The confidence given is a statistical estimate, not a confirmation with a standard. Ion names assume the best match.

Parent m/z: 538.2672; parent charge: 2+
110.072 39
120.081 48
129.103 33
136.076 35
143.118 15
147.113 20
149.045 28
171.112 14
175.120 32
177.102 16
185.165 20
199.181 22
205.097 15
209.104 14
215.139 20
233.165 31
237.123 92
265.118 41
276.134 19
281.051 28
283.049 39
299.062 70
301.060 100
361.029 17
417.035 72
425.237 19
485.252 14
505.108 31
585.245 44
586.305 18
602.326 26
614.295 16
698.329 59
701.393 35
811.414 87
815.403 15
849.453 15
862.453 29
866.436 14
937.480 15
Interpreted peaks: {"Imm-Y": 136.076, "y1": 175.120, "a2": 237.123, "b2": 265.118, "y4": 585.245, "y5": 698.329, "y6": 811.414}
Ranking: {"TYLLYC[Carbamidomethyl]SR": 0.99}
Modified residues: carbamidomethylation on C6
Chemical formula: C48H74N12O14S
Calculated mass: 1074.5168 Da
Precursor mass error: +2.8 ppm
Share of listed intensity explained: 30%
Species: Vibrio cholerae

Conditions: The sample was prepared from Vibrio cholerae O1 biovar El Tor str. N16961. Experimental condition: strain: N16961; material: membrane fraction; fraction: gel band 10. enzyme=trypsin. Tandem mass spectra were obtained on Orbitrap Fusion Lumos.